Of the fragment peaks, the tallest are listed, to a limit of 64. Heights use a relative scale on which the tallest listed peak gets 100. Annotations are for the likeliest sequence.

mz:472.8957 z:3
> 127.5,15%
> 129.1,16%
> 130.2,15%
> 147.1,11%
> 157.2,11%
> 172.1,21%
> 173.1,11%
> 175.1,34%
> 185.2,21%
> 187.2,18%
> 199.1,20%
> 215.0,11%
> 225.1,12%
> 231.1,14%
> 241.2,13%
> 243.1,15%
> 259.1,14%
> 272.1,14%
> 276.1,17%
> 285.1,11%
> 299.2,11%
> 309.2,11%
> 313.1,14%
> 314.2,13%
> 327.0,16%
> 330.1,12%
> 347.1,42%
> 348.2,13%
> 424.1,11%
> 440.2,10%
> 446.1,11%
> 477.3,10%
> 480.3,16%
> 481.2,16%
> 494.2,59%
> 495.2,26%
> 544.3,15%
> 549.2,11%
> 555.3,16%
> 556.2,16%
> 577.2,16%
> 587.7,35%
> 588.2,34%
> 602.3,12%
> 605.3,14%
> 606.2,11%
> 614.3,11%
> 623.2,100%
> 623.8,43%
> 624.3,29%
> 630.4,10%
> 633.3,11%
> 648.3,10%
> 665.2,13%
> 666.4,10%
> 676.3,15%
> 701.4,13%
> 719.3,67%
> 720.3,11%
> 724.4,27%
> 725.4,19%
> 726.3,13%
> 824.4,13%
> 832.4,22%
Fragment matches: y1 +R 175.1, y2 +T 276.1, y4 +FA 494.2, y5 +E 623.2, y6 +T 724.4, y9++ +E(+21.98)IV 544.3, y10++ +S 587.7, y11++ +A 623.8, b2 +GN 172.1, b3 +A 243.1, b4 +S 330.1, b5 +E(+21.98) 481.2, y2-NH3 259.1, y4-NH3 477.3, y5-H2O 605.3, b3-H2O 225.1, a3 215.0, y3 or b7++ 347.1, y4 13C 495.2
Match: GNASEIVTEFATR plus a sodium ion in place of a proton (+21.982 Da), site not determined
Reliability: 90%
Other possibilities: none close
Source protein: Acetolactate synthase, large subunit (Tery_1928, Q113Z1) | Protein positions: 210-222

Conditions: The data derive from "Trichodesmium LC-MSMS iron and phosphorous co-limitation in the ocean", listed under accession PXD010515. The specimen is from Trichodesmium erythraeum IMS101. Recorded for this sample: strain: IMS101. For digestion, trypsin was used. The spectra were recorded on Orbitrap Fusion. Expect fragment mass errors of up to 0.5 m/z.